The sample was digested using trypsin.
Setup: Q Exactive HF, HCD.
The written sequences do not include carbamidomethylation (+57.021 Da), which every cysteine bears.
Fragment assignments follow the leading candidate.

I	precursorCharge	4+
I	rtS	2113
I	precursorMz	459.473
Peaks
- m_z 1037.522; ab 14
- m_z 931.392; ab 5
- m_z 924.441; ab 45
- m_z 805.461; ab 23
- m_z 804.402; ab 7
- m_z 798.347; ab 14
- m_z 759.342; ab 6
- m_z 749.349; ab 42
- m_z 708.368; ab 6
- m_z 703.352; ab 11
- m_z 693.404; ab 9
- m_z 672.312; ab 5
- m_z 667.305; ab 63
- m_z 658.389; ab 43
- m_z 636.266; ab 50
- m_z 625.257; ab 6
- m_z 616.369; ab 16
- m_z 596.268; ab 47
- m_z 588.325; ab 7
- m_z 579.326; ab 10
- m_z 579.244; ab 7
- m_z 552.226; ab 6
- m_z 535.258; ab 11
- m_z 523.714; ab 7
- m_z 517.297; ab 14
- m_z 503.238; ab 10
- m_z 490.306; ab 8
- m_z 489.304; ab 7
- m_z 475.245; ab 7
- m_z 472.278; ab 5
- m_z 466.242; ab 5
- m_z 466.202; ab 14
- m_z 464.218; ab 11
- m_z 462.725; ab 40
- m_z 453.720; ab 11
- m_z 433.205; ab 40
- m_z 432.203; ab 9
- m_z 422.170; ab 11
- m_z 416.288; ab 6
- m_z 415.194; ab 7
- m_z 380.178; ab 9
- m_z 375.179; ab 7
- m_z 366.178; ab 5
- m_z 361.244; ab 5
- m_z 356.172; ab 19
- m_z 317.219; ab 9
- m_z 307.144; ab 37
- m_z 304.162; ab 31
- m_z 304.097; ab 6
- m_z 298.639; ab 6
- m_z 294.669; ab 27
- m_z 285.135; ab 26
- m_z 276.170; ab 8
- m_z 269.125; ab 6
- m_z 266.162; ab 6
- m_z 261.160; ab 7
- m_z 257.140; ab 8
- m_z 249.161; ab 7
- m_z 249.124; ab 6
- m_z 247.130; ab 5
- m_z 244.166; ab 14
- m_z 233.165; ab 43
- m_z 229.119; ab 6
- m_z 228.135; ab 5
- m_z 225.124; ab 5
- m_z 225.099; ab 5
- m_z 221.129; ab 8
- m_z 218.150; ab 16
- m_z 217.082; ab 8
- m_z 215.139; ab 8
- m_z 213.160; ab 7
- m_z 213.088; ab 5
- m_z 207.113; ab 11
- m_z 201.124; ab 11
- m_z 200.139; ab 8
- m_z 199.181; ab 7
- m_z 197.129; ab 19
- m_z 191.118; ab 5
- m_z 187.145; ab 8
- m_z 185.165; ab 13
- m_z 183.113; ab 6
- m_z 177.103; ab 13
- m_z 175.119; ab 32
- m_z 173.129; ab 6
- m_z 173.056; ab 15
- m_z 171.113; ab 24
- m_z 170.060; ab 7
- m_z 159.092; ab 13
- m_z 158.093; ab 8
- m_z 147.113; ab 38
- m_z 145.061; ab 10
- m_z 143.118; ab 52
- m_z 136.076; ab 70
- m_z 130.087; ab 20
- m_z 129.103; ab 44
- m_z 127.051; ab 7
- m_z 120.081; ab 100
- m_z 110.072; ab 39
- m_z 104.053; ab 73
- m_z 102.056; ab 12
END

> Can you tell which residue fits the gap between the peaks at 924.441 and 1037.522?
gap=113.081; residue=leucine or isoleucine (L/I); residue mass=113.084

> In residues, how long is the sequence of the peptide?
It contains 15 residues.

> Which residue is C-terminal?
R, that is, arginine.

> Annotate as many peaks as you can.
104.053 → immonium M
136.076 → immonium Y
667.305 → y5
596.268 → y4
924.441 → b8
433.205 → y3
462.725 → b8++
110.072 → immonium H
175.119 → y1
304.162 → y2
798.347 → y6
1037.522 → b9
102.056 → immonium E
453.720 → b8-H2O++
579.326 → b5
158.093 → y1-NH3
579.244 → y4-NH3
415.194 → y3-H2O
708.368 → b6
266.162 → b2
298.639 → y4++
466.242 → b4

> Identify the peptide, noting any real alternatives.
KHEAIETDIMAYEER
How sure: confident, 99%
Competing matches: none